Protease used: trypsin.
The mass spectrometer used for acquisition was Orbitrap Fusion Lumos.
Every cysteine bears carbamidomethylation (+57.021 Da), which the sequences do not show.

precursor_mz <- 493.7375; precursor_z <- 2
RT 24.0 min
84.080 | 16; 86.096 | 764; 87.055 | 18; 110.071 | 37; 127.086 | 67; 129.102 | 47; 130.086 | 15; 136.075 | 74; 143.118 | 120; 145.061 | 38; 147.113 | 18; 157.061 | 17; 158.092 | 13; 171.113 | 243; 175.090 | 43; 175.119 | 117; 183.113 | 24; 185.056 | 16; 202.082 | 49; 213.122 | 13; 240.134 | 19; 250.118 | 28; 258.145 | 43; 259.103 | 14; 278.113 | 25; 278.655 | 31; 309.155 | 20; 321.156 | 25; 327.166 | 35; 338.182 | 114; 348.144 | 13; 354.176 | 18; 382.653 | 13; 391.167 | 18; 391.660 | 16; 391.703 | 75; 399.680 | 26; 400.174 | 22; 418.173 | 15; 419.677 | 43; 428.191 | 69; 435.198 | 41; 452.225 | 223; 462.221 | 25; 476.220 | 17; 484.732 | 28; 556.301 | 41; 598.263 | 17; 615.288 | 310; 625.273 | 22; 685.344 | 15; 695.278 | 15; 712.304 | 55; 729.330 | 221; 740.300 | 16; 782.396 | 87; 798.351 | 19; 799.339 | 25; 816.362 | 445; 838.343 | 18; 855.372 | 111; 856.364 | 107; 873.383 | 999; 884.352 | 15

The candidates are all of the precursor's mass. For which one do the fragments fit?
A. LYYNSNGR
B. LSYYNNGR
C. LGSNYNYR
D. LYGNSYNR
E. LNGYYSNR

Answer: C (LGSNYNYR). Looking at matched b and y ions, we get 2 for A, 2 for B, 9 for C, 3 for D and 2 for E.

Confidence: 99%
Annotation: {"y(7)": 873.383, "immonium L/I": 86.096, "y(6)": 816.362, "y(4)": 615.288, "b(2)": 171.113, "y(3)": 452.225, "y(5)": 729.330, "a(2)": 143.118, "y(1)": 175.119, "y(2)": 338.182, "y(7)-18": 855.372, "y(7)-17": 856.364, "immonium Y": 136.075, "y(7)-18^2": 428.191, "y(5)-17": 712.304, "internal SN": 202.082, "b(3)": 258.145, "y(3)-17": 435.198, "internal GS": 145.061, "internal NY-28": 250.118, "precursor-18^2": 484.732, "y(6)-18^2": 399.680, "y(6)-17": 799.339, "y(2)-17": 321.156, "internal NY": 278.113, "y(6)-17^2": 400.174, "y(6)-18": 798.351, "b(3)-18": 240.134, "immonium N": 87.055, "b(4)-18": 354.176, "y(4)-17": 598.263, "internal GSN": 259.103, "y(1)-17": 158.092}